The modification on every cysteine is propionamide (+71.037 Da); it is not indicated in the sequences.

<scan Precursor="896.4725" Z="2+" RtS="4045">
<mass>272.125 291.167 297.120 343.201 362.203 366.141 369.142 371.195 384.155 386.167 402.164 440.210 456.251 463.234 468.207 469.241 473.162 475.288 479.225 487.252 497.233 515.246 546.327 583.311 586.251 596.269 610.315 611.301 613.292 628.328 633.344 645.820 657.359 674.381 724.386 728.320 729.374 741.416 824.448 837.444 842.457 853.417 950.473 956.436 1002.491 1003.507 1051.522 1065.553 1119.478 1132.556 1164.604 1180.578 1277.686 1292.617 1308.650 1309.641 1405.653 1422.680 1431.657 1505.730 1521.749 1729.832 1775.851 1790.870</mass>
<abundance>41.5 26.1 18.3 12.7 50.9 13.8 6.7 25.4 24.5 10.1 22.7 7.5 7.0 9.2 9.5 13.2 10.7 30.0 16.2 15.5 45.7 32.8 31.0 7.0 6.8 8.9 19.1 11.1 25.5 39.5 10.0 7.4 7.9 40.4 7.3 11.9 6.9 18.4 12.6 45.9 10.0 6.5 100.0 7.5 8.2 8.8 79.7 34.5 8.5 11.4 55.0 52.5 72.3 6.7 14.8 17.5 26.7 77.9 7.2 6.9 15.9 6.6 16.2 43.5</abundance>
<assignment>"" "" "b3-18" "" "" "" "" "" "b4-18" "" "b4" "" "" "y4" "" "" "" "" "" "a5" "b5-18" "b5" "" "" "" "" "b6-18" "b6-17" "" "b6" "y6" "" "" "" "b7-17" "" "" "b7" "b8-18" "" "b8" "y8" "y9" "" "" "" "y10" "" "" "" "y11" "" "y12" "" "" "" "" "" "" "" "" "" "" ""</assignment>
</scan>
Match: EANSIIITPGYGLCAAK - secure, 99%
Chemical formula: C79H130N20O25S
Theoretical neutral mass: 1790.9237 Da
Mass error: +3.8 ppm
Matched intensity: 42%
Cleavages seen: 8 of 16
Precursor neutral mass: 1790.930 Da

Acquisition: The sample under study is from Homo sapiens. Pathological Tau was isolated from post-mortem brains of people with different tauopathies (Alzheimer disease, familial AD, chronic traumatic encephalopathy, corticobasal degeneration, Pick's disease, progressive supranuclear palsy, dementia with Lewy bodies) and healthy controls to map disease-specific post-translational modifications. This subset holds data-dependent acquisition runs of sarkosyl-insoluble Tau fractions from Alzheimer disease and chronic traumatic encephalopathy cases. The peptides come from proteins digested with trypsin. The instrument was timsTOF Pro.